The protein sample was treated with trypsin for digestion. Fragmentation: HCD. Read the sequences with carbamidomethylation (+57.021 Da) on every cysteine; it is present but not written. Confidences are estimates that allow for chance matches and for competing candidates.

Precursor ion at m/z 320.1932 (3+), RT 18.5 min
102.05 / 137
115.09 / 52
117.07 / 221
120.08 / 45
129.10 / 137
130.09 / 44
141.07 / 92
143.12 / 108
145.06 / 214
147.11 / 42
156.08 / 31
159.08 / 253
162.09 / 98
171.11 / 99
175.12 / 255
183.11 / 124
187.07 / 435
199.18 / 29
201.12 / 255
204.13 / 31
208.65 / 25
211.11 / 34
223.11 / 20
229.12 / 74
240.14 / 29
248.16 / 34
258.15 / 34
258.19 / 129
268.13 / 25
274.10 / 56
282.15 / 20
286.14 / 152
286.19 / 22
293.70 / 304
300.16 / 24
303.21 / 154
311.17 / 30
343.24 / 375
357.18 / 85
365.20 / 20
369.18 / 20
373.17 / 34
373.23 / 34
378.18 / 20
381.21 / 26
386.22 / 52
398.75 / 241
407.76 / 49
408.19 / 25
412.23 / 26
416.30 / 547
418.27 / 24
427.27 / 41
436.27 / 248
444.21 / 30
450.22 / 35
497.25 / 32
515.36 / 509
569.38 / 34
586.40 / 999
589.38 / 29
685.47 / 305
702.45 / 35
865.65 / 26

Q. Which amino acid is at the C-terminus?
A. Arginine (R)

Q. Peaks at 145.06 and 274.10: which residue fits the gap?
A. Here the gap is 129.04, a match for glutamate (E) with its residue mass of 129.04.

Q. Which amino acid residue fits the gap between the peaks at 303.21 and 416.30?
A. The difference is 113.09, which corresponds to leucine or isoleucine (L/I), residue mass 113.08.

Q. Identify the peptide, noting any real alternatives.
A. SGEVAVLKR, probability 99%

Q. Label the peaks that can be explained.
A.
175.12: y1
303.21: y2
416.30: y3
208.65: y3^2+
515.36: y4
258.19: y4^2+
586.40: y5
293.70: y5^2+
685.47: y6
343.24: y6^2+
407.76: y7^2+
436.27: y8^2+
145.06: b2
274.10: b3
373.17: b4
444.21: b5
286.19: y2-NH3
398.75: y7-H2O^2+
427.27: y8-H2O^2+
117.07: a2
143.12: int VA-CO
159.08: int GE-CO
171.11: int VA
187.07: int GE
201.12: int EV-CO
211.11: int EV-H2O
229.12: int EV
282.15: int EVA-H2O
286.14: int GEV
300.16: int EVA
357.18: int GEVA
102.05: immonium E

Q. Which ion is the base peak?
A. m/z 586.40 is assigned as y5, that is, the last 5 residues (AVLKR), charge 1+.